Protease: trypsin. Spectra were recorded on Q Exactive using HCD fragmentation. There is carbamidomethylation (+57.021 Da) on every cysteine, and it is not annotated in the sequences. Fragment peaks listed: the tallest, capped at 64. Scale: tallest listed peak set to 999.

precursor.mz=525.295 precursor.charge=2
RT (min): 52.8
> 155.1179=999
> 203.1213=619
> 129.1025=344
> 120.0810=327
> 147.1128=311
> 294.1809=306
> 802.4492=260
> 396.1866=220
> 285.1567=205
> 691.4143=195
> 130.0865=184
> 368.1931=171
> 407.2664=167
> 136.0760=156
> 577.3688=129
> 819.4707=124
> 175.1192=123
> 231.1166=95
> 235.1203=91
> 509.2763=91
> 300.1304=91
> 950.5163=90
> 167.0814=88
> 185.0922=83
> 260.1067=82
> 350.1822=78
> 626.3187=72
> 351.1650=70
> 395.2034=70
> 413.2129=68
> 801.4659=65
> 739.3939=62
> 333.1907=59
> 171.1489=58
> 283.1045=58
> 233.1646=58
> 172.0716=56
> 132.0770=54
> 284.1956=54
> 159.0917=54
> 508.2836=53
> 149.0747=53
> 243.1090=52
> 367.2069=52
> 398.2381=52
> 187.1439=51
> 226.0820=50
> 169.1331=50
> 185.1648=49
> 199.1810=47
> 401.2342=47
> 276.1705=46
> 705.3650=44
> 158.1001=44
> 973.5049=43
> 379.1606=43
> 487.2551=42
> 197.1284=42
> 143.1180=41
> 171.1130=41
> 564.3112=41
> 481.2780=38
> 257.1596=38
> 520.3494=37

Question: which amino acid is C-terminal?
K (lysine).

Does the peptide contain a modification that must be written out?
No reportable modification.

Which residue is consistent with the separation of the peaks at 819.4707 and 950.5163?
Here the gap is 131.0456, a match for methionine (M) with its residue mass of 131.0405.

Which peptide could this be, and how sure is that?
VMQNGLLFK (confidence 99%)

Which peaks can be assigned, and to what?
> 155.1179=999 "?"
> 203.1213=619 "a2"
> 129.1025=344 "y1-18"
> 120.0810=327 "Imm-F"
> 147.1128=311 "y1"
> 294.1809=306 "y2"
> 802.4492=260 "y7-17"
> 396.1866=220 "?"
> 285.1567=205 "NGL internal"
> 691.4143=195 "y6"
> 130.0865=184 "y1-17"
> 368.1931=171 "?"
> 407.2664=167 "y3"
> 136.0760=156 "?"
> 577.3688=129 "y5"
> 819.4707=124 "y7"
> 175.1192=123 "?"
> 231.1166=95 "b2"
> 235.1203=91 "?"
> 509.2763=91 "?"
> 300.1304=91 "QNG internal"
> 950.5163=90 "y8"
> 167.0814=88 "?"
> 185.0922=83 "?"
> 260.1067=82 "?"
> 350.1822=78 "?"
> 626.3187=72 "?"
> 351.1650=70 "?"
> 395.2034=70 "?"
> 413.2129=68 "QNGL internal"
> 801.4659=65 "?"
> 739.3939=62 "?"
> 333.1907=59 "?"
> 171.1489=58 "?"
> 283.1045=58 "?"
> 233.1646=58 "?"
> 172.0716=56 "?"
> 132.0770=54 "?"
> 284.1956=54 "GLL internal"
> 159.0917=54 "?"
> 508.2836=53 "?"
> 149.0747=53 "?"
> 243.1090=52 "?"
> 367.2069=52 "?"
> 398.2381=52 "NGLL internal"
> 187.1439=51 "?"
> 226.0820=50 "?"
> 169.1331=50 "?"
> 185.1648=49 "?"
> 199.1810=47 "?"
> 401.2342=47 "?"
> 276.1705=46 "y2-18"
> 705.3650=44 "?"
> 158.1001=44 "?"
> 973.5049=43 "?"
> 379.1606=43 "?"
> 487.2551=42 "?"
> 197.1284=42 "?"
> 143.1180=41 "?"
> 171.1130=41 "?"
> 564.3112=41 "?"
> 481.2780=38 "?"
> 257.1596=38 "?"
> 520.3494=37 "y4"

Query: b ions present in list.
b2.